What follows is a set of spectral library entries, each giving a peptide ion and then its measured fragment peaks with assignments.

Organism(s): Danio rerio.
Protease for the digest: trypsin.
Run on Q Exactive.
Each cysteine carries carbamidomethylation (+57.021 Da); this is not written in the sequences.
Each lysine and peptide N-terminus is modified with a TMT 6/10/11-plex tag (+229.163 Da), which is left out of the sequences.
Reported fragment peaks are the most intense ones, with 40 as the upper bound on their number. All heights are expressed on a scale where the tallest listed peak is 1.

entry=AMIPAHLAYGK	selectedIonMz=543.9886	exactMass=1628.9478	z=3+
| Product m/z | int | Ion |
| ----- | ----- | ----- |
| 110.072 | 1.000 | imm. H |
| 230.171 | 0.560 | intact tag |
| 713.423 | 0.319 | b5 |
| 376.277 | 0.206 | y1 |
| 596.361 | 0.155 | y3 |
| 432.249 | 0.132 | b2 |
| 433.298 | 0.107 | y2 |
| 667.405 | 0.101 | y4 |
| 276.659 | 0.091 |  |
| 702.831 | 0.090 |  |
| 550.342 | 0.088 |  |
| 133.651 | 0.087 |  |
| 102.056 | 0.074 |  |
P(correct): 0.99